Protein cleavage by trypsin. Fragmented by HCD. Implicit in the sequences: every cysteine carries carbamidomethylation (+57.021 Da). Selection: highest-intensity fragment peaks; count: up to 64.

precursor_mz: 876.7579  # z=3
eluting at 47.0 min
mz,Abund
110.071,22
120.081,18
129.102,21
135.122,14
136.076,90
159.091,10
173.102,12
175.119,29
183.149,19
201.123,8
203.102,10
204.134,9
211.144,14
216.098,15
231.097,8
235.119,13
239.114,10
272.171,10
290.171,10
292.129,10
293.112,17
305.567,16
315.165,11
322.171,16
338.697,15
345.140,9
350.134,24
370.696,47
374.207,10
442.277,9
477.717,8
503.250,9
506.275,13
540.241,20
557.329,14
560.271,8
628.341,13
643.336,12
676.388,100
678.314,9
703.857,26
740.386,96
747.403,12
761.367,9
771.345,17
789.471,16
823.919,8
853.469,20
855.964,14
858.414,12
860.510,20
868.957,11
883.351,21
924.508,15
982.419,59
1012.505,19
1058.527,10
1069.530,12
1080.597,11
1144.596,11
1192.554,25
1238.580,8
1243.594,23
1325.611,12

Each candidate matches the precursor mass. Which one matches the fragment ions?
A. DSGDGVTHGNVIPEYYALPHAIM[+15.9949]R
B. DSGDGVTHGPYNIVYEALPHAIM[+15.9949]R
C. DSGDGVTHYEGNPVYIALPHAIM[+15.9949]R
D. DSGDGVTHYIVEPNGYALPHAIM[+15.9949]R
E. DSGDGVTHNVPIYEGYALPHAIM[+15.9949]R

Candidate E.

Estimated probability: 99%
Identified fragments:
m/z 110.071: Imm-H
m/z 136.076: Imm-Y
m/z 175.119: y1
m/z 183.149: internal-PI-CO
m/z 201.123: internal-VT
m/z 211.144: internal-PI
m/z 235.119: internal-PH
m/z 239.114: internal-TH
m/z 290.171: y5-CH4SO++
m/z 292.129: internal-GYA
m/z 293.112: internal-YE
m/z 322.171: y5++
m/z 338.697: y6-CH4SO++
m/z 350.134: internal-YEG
m/z 370.696: y6++
m/z 374.207: internal-PIY
m/z 442.277: y4-CH4SO
m/z 503.250: internal-PIYE
m/z 506.275: y4
m/z 540.241: b11++
m/z 560.271: internal-PIYEG
m/z 643.336: y5
m/z 676.388: y6-CH4SO
m/z 678.314: b13++
m/z 740.386: y6
m/z 771.345: b15++
m/z 789.471: y7-CH4SO
m/z 823.919: y14++
m/z 853.469: y7
m/z 860.510: y8-CH4SO
m/z 883.351: b9
m/z 924.508: y8
m/z 982.419: b10
m/z 1080.597: y10-CH4SO
m/z 1144.596: y10
m/z 1192.554: b12